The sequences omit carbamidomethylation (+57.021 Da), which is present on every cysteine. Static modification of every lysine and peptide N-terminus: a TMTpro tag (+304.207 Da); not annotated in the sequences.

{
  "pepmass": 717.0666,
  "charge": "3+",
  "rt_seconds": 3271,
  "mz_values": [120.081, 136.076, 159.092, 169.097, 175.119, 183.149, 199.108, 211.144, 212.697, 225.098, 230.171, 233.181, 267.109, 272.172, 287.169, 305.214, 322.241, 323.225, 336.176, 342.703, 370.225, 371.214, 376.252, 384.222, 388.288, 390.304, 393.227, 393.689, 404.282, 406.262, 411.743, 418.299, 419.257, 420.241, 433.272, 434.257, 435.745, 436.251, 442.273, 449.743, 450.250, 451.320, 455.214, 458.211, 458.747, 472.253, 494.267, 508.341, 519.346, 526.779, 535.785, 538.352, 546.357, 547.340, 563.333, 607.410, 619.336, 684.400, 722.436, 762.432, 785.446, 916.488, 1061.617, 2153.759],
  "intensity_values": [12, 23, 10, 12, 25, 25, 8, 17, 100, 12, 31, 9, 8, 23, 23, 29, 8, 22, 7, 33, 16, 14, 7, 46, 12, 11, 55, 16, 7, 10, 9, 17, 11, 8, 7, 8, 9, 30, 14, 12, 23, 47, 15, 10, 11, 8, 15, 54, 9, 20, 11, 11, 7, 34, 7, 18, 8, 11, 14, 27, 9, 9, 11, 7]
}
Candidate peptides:
  IEHTMATPLEDVGK (prob. 99%)
Modifications: only the fixed ones; Chemical formula: C82[13C]14H159N19[15N]4O29S; Bonds covered: 11 of 13; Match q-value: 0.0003; Protein's organism: Rattus norvegicus; Measured neutral mass: 2148.178 Da; Order taken from the database: P8-E10
Matched peaks: 305.214: whole tag, 342.703: b3++, 384.222: b4-H2O++, 390.304: a1, 393.227: b4++, 418.299: b1, 449.743: b5-H2O++, 451.320: y1, 455.214: int. PLED, 458.747: b5++, 494.267: b6++, 508.341: y2, 519.346: a2, 535.785: b7-H2O++, 547.340: b2, 607.410: y3, 684.400: b3, 722.436: y4, 785.446: b4, 916.488: b5, 1061.617: y7

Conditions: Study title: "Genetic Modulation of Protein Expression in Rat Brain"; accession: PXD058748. Sample from Rattus norvegicus. The peptides result from digestion with trypsin. The fragmentation method was HCD, and the measurements were made on Orbitrap Fusion.